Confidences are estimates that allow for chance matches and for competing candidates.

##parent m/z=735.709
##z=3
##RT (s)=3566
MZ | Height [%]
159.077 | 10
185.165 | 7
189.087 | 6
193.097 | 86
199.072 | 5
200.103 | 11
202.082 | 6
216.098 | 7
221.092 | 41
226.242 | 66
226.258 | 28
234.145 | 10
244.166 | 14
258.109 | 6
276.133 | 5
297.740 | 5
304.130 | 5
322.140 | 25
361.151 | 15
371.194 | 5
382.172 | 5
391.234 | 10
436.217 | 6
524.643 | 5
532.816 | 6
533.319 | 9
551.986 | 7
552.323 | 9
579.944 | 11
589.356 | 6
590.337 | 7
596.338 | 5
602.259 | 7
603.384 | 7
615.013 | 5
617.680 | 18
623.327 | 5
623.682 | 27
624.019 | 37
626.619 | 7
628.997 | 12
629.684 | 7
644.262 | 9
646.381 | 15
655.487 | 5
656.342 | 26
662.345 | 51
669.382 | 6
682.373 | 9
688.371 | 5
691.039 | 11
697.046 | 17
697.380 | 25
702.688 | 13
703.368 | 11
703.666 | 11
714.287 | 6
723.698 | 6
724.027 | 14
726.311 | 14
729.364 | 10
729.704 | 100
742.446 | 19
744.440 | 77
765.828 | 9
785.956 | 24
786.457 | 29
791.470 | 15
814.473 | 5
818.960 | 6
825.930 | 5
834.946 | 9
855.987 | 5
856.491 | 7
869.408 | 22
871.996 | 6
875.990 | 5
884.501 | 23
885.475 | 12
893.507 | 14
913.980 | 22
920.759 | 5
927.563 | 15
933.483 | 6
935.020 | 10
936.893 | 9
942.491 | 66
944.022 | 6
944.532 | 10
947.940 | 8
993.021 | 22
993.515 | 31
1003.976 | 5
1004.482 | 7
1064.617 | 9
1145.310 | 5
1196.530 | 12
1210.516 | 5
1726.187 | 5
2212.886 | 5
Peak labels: y2 at 234.15, y7 at 742.45, y9 at 927.56, y10 at 1064.62, y10++ at 532.82, y11++ at 589.36, y12++ at 646.38, y14++ at 744.44, y15++ at 834.95, y16++ at 885.48, y17++ at 913.98, y18++ at 942.49, y19++ at 993.02, y19+++ at 662.35, b2 at 221.09, b3 at 322.14, y15-H3PO4++ at 785.96, y18-H3PO4++ at 893.51, y18-H2O++ at 933.48, y19-H3PO4++ at 944.02, b3-H2O at 304.13, b4-H2O at 361.15, a2 at 193.10, precursor-H2O+++ at 729.70, int. TG at 159.08, int. TGG at 216.10, int. PIANLS at 596.34, y15-H3PO4++ M+1 at 786.46, y19++ M+1 at 993.52
Sequence: GYTGGTT(+79.97)PVNIHGKPIANLSK [0.99]
Monoisotopic mass: 2204.0991 Da | Share of listed intensity explained: 49% | Bond coverage: 12 of 20 | Observed mass: 2204.105 Da | Order not fixed by the main ion series: G1-Y2, P8-V9, G13-K14, P15-L19, S20-K21

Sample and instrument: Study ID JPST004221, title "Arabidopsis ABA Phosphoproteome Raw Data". Sample origin: Arabidopsis thaliana. Sample details: strain: Col-0; genotype: wild type; material: shoot; treatment: abscisic acid (ABA); dose: 50 µM; time: 90 min; extract: phosphopeptide enrichment (HAMMOC). The peptides result from digestion with trypsin. The spectra come from Q Exactive, and fragmentation was by HCD.